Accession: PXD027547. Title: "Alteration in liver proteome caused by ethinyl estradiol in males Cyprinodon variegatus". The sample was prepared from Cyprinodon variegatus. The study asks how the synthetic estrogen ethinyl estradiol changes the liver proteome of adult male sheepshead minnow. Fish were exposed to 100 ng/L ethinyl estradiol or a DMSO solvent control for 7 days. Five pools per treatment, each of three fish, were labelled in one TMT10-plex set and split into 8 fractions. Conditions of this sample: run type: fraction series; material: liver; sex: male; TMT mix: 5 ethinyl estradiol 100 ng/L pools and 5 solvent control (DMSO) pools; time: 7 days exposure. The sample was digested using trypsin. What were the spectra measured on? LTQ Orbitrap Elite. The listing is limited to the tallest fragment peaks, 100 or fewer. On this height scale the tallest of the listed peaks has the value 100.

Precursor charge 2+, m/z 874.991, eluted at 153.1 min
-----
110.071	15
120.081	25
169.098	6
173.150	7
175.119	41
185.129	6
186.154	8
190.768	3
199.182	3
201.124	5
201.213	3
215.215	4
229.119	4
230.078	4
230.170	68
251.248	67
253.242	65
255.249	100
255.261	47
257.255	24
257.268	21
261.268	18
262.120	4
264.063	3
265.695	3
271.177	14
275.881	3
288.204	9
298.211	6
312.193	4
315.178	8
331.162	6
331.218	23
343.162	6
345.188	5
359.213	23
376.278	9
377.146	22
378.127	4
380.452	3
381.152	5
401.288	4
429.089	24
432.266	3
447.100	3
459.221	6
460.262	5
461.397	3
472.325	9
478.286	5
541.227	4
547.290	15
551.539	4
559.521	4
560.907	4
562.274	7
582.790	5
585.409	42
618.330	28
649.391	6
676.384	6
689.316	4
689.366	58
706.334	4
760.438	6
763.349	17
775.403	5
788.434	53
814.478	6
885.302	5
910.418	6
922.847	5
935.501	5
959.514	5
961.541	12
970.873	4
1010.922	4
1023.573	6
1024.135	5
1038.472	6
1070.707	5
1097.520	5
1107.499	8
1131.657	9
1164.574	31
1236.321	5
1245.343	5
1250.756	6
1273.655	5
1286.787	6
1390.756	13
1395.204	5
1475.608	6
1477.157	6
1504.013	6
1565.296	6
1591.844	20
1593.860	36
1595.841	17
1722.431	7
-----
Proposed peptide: [TMT6plex]-ETSAAVFNDIALLR
Confidence in the match: high
Modified residues: a TMT 6/10/11-plex tag on the N-terminus | Calculated mass: 1747.9671 Da | Share of listed intensity explained: 41% | Organism: Cyprinodon variegatus | Order not shown by the fragments: N8-D9
Assignments: {"y1": 175.119, "y2": 288.204, "y3": 401.288, "y4": 472.325, "y5": 585.409, "y7": 814.478, "y8": 961.541, "y10": 1131.657, "y13": 1390.756, "b1": 359.213, "b2": 460.262, "b3": 547.290, "b4": 618.330, "b5": 689.366, "b6": 788.434, "b7": 935.501, "b9": 1164.574, "y2-NH3": 271.177, "a1": 331.218, "a2": 432.266, "a6": 760.438, "IAL internal": 298.211, "TSAA internal": 331.162, "NDI internal": 343.162, "FND internal": 377.146, "imm. F": 120.081, "tag ion": 230.170}